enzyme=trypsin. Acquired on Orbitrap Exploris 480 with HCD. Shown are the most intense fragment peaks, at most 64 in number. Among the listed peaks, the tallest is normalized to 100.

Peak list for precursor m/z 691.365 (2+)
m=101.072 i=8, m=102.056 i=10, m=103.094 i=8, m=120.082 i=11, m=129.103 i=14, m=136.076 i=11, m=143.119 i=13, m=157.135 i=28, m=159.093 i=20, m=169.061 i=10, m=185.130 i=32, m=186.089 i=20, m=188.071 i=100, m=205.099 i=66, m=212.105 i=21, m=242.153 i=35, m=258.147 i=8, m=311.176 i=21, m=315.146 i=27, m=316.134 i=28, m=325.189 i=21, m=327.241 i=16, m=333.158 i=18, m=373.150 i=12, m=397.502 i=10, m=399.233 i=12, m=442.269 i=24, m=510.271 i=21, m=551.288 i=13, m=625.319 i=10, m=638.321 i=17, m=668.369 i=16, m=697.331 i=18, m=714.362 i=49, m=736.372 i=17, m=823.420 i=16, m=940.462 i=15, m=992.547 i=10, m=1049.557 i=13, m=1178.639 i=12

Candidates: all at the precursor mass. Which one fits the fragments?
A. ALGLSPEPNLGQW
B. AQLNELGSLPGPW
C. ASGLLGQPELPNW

Option A, ALGLSPEPNLGQW.

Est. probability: 99%
Peak annotations:
205.099 → y_1
714.362 → y_6
242.153 → b_3
185.130 → b_2
157.135 → a_2
316.134 → y_2-NH3
315.146 → y_2-H2O
442.269 → b_5
510.271 → internal PNLGQ
212.105 → internal PN
325.189 → internal PNL
186.089 → internal GQ
159.093 → immonium W
333.158 → y_2
697.331 → y_6-NH3
668.369 → b_7
940.462 → y_8
551.288 → internal PEPNL
373.150 → y_3-NH3
992.547 → b_10
102.056 → immonium E
101.072 → immonium Q
258.147 → internal GLS